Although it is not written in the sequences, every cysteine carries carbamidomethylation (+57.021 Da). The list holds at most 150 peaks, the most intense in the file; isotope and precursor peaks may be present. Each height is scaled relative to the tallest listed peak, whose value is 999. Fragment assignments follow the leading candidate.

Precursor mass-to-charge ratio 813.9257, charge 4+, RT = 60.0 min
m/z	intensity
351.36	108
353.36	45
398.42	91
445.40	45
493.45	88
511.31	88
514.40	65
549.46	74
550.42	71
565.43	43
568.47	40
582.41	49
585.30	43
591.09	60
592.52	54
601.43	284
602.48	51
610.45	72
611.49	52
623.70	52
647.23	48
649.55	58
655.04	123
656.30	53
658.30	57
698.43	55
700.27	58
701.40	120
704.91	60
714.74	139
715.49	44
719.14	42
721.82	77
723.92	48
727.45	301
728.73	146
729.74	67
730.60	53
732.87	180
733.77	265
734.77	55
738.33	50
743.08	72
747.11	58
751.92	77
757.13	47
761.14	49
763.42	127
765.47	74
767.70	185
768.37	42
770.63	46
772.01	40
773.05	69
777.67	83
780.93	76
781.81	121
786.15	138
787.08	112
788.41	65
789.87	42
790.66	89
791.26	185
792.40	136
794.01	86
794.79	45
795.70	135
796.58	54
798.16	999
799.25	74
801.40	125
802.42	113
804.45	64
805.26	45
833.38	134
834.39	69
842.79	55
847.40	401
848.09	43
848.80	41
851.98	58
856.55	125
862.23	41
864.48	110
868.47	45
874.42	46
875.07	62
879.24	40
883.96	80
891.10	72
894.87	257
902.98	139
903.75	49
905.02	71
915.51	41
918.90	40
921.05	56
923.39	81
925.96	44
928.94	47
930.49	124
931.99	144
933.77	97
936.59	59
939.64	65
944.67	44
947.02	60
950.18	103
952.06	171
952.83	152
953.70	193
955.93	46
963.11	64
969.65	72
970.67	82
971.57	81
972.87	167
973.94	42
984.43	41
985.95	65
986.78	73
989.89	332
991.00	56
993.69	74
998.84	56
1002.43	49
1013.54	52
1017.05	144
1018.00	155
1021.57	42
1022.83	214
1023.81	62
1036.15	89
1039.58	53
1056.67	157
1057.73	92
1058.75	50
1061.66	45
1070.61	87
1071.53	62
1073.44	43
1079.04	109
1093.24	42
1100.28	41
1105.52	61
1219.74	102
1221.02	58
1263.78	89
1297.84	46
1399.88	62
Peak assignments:
  655.04 b12++
  727.45 y7
  732.87 b14++ or b20+++
  781.81 b15++
  790.66 y22+++
  847.40 b16++
  856.55 y8
  902.98 y25+++
  952.06 y26+++
  969.65 y9
  972.87 y18++
  989.89 y27+++
  1017.05 b19++
  1022.83 y28+++
  1036.15 b29+++
  1056.67 y10
  1057.73 y10 isotope
  1079.04 y20++
  1219.74 y11
Peptide candidates:
- SVVLM[Oxidation]SHLGRPDGVPMPDKYSLEPVAAELK picked at isotope +1, probability 0.85
Modified residues: oxidation on M5; Chemical formula: C144H235N37O44S2; Calculated monoisotopic mass: 3250.6730 Da; Share of listed intensity explained: 22%; Neutral mass: 3251.674 Da (M+1 peak); Residues whose order the peaks leave open: S1-V2, S6-L8, G9-R10, P11-D12, G13-P15, P17-K19, P24-L29

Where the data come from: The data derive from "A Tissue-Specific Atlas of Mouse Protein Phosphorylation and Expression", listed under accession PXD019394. The specimen is from Mus musculus. Sample conditions: run type: fraction series; material: brain; extract: whole proteome, in-gel tryptic digest; fraction: 8. The enzyme used for digestion was trypsin. Instrument used: LTQ Orbitrap. Fragmentation used: CID. MS2 resolution: low (0.5 m/z tolerance).